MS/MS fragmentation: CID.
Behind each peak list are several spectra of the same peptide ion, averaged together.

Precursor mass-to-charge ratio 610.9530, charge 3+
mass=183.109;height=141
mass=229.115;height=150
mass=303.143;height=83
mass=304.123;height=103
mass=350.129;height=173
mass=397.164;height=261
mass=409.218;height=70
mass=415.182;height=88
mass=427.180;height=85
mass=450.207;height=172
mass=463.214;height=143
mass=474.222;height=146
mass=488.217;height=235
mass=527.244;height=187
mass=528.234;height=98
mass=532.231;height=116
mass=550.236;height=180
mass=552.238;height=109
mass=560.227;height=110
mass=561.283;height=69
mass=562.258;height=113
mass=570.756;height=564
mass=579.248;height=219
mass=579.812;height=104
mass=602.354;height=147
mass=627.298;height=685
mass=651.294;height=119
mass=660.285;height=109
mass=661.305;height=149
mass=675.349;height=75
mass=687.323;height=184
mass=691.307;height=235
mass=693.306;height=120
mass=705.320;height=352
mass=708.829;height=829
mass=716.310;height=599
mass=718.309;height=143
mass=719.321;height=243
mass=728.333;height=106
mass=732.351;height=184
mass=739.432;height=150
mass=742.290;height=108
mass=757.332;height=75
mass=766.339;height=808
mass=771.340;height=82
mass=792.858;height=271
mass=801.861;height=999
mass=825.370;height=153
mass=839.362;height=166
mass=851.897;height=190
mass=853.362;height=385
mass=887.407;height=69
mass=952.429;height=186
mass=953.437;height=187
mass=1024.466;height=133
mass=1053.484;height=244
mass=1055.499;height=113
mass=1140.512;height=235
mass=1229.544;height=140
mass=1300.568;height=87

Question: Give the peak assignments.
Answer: {"y2": 303.143, "y3": 450.207, "y4": 579.248, "y5": 716.310, "y6": 853.362, "y6++": 427.180, "y7": 952.429, "y8": 1053.484, "y8++": 527.244, "y9": 1140.512, "y9++": 570.756, "y10++": 627.298, "y11++": 708.829, "y12++": 766.339, "y13++": 801.861, "b2": 229.115, "b4": 415.182, "y12-H2O++": 757.332, "y13-H2O++": 792.858, "b4-H2O": 397.164, "b5-H2O": 560.227, "internal-ADY": 350.129, "internal-ADYL": 463.214, "y7 isotope": 953.437}

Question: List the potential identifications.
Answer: EVADYLSTVHHEFHF 99%

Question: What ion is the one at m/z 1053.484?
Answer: That's y8 at m/z 1053.484, in other words the last 8 residues (TVHHEFHF), charge 1+.

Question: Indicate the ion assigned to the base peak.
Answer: What appears at m/z 801.861 is y13++, namely the last 13 residues (ADYLSTVHHEFHF), charge 2+.